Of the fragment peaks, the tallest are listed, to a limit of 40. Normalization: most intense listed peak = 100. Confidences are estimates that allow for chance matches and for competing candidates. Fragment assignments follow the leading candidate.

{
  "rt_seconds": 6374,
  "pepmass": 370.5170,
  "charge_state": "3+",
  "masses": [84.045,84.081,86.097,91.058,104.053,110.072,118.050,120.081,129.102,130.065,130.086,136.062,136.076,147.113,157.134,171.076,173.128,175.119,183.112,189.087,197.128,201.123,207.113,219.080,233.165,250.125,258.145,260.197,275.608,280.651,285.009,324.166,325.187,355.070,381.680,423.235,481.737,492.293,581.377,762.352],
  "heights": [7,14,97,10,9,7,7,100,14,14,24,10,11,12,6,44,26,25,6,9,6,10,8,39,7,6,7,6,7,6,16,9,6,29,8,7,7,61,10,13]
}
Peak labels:
175.119: y1 +R
423.235: y3 +FT
280.651: y4++ +H
324.166: y5++ +S
762.352: y6 +D
381.680: y6++
481.737: y8++ +SI
207.113: a2
86.097: Imm-L/I
110.072: Imm-H
120.081: Imm-F
Candidate: FSIDSHFTR
Certainty: 99%
Precursor error: -0.9 ppm
Explained intensity: 40%
Bond coverage: 6 of 8
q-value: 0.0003
Neutral mass: 1108.529 Da
Stretches of unproven order: S2-I3, F7-T8

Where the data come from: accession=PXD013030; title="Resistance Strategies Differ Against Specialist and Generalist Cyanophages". Experimental condition: organism: Synechococcus; treatment: cyanophage infection. Protease for the digest: trypsin. These are HCD spectra acquired on Q Exactive.